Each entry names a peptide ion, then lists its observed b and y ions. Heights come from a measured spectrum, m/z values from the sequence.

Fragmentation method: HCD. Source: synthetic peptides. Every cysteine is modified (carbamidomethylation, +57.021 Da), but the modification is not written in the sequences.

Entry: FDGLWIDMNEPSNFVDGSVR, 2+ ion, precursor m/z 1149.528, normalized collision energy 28
175.119(11%) y1
320.124(10%) b3
418.241(26%) y4
433.208(6%) b4
533.268(19%) y5
619.287(22%) b5
632.336(10%) y6
732.372(18%) b6
779.405(8%) y7
847.398(13%) b7
933.428(12%) y16(2+)
1077.532(100%) y10
1206.575(20%) y11
1221.525(12%) b10
1320.618(19%) y12
1451.658(12%) y13
1566.685(29%) y14
1679.769(9%) y15

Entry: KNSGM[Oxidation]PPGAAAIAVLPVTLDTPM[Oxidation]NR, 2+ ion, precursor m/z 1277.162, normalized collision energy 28
175.119(5%) y1
243.145(3%) b2
533.250(18%) y4
534.234(44%) b5
631.287(5%) b6
634.298(79%) y5
749.325(10%) y6
785.361(3%) b8
856.398(13%) b9
862.409(5%) y7
927.435(10%) b10
963.456(10%) y8
998.472(13%) b11
1010.548(100%) y20(2+)
1011.040(54%) b21(2+)
1111.556(18%) b12
1112.577(5%) y22(2+)
1159.578(74%) y10
1182.594(5%) b13
1272.662(26%) y11
1281.662(18%) b14
1371.730(8%) y12
1394.746(18%) b15
1442.767(13%) y13

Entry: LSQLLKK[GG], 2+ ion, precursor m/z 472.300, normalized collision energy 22
201.123(52%) b2
261.156(25%) y1
329.182(36%) b3
372.242(83%) y5(2+)
389.251(39%) y2
415.758(49%) y6(2+)
442.266(35%) b4
502.335(89%) y3
555.350(20%) b5
615.419(100%) y4
683.445(5%) b6
743.477(70%) y5
830.509(66%) y6

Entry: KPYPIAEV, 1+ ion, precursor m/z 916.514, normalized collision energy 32
226.155(23%) b2
318.166(15%) y3
389.218(90%) b3
486.271(12%) b4
528.303(100%) y5
599.355(31%) b5
670.392(23%) b6
691.366(29%) y6
788.419(14%) y7
799.435(30%) b7

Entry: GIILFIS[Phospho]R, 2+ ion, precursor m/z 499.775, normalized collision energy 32
171.113(73%) b2
175.119(37%) y1
284.197(100%) b3
342.117(12%) y2
602.270(43%) y4
715.354(52%) y5
828.438(25%) y6

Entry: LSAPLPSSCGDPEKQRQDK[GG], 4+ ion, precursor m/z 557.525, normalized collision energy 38
131.081(12%) y1(2+)
201.123(27%) b2
261.156(20%) y1
272.160(7%) b3
369.213(16%) b4
376.183(3%) y2
458.752(6%) y6(2+)
482.297(13%) b5
523.273(4%) y7(2+)
571.799(75%) y8(2+)
582.601(7%) y14(3+)
629.313(13%) y9(2+)
657.823(9%) y10(2+)
660.342(16%) y4
737.839(21%) y11(2+)
781.355(34%) y12(2+)
788.401(28%) y5
824.871(49%) y13(2+)
873.397(100%) y14(2+)
916.496(26%) y6
929.939(4%) y15(2+)
1045.538(7%) y7
1142.591(80%) y8
1257.618(6%) y9
1314.640(9%) y10